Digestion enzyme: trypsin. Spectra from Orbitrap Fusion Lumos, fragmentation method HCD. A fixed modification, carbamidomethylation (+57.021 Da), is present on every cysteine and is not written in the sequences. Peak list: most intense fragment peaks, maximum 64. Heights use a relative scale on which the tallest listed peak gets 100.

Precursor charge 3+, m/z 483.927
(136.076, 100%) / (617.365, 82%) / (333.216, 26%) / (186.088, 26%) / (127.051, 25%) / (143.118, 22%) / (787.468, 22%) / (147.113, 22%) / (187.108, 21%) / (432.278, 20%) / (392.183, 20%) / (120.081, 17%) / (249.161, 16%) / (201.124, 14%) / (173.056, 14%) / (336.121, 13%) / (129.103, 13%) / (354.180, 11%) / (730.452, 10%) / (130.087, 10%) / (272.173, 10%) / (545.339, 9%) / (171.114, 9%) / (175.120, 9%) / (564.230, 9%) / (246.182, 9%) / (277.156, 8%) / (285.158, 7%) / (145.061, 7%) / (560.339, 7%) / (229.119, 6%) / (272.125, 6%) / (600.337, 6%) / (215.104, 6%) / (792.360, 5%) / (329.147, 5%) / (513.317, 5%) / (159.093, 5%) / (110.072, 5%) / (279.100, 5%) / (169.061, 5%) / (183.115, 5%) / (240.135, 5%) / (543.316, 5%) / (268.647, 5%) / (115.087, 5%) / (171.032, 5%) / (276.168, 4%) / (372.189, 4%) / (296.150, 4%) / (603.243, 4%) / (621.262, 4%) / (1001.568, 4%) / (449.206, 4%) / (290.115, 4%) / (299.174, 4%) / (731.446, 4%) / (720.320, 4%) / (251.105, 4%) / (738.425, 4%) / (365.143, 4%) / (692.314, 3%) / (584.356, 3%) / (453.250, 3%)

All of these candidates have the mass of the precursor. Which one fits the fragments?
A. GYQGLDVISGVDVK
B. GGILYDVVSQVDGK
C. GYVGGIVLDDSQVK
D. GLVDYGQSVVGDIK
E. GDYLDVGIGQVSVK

Best fit: E
Matched b and y ions by option: 2 for A, 1 for B, 2 for C, 2 for D and 14 for E.

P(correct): 99%
Fragment annotation:
mz,ion
129.103,y1-H2O
130.087,y1-NH3
136.076,immonium Y
143.118,int. GI-CO
145.061,a2
147.113,y1
171.114,int. GI
173.056,b2
186.088,int. GQ
187.108,int. VS
201.124,int. LD-CO
215.104,int. DV
229.119,int. LD
246.182,y2
249.161,int. YL-CO
251.105,int. DY-CO
272.125,int. DVG
277.156,int. YL
279.100,int. DY
285.158,int. GQV
299.174,int. IGQ
333.216,y3
336.121,b3
372.189,int. GQVS
392.183,int. DYL
432.278,y4
449.206,b4
543.316,y5-NH3
560.339,y5
564.230,b5
600.337,y6-NH3
617.365,y6
720.320,b7
730.452,y7
787.468,y8
1001.568,y10